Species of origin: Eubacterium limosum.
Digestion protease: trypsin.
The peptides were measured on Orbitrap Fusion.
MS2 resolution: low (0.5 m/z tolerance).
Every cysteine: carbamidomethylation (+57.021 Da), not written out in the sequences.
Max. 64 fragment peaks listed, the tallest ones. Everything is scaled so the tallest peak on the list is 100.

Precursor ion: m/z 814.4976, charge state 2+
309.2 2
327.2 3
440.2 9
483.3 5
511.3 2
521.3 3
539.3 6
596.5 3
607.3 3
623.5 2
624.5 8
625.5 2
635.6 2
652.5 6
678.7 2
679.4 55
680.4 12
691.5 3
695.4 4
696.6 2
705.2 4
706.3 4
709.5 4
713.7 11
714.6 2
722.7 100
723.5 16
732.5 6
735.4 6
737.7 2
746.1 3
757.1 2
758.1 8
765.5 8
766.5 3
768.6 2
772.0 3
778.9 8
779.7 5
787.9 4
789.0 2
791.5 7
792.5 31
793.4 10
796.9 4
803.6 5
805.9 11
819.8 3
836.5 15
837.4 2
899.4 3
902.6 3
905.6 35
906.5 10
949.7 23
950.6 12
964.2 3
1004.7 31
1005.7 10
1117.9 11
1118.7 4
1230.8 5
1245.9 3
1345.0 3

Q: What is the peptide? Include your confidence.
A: IAPTQLVIIPVAQHK, probability 99%

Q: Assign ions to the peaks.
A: y13^2 722.7, y6 679.4, y8 905.6, y7 792.5, y9 1004.7, b9 949.7, b7 723.5, b8 836.5, b9 iso1 950.6, y6 iso1 680.4, y13-H2O^2 713.7, y7 iso1 793.4, y9 iso1 1005.7, y8 iso1 906.5, y14^2 758.1, b6 624.5, y4 483.3, y11 1245.9, a6 596.5, b13 1345.0, b6-NH3 607.3, b8 iso1 837.4, y11^2 623.5, b6 iso1 625.5, b5 511.3

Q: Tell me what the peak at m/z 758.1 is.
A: It is y14^2 at m/z 758.1: the last 14 residues (APTQLVIIPVAQHK), charge 2+.

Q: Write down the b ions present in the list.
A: b5, b6, b7, b8, b9 and b13.